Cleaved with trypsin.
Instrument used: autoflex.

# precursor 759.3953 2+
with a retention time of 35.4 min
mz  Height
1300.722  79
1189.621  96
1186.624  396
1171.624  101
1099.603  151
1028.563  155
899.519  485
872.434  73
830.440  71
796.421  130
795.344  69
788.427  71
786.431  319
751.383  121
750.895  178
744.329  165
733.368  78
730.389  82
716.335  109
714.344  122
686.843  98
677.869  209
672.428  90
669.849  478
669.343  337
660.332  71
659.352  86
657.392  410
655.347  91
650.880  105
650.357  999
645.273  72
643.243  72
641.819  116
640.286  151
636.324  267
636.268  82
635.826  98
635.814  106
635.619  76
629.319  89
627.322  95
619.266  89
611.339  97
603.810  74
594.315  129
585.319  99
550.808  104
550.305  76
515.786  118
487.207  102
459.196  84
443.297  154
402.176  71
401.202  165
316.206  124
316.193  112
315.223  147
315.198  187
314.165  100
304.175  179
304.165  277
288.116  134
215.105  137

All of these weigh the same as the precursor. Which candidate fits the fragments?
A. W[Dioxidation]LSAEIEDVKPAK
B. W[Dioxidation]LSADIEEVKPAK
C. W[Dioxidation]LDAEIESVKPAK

(A)
Series b and y, matched ions: 11 for A, 7 for B and 4 for C.

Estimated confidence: 0.90
Fragment ions:
288.12,int(SAE)
304.17,a2
315.20,y3
401.20,int(LSAE)
443.30,y4
550.31,y10^2
550.81,y10^2 13C
619.27,b5
641.82,b11-H2O^2
650.36,y12^2
657.39,y6
714.34,b6-H2O
750.90,parent-NH3^2
786.43,y7
899.52,y8
1028.56,y9
1099.60,y10
1186.62,y11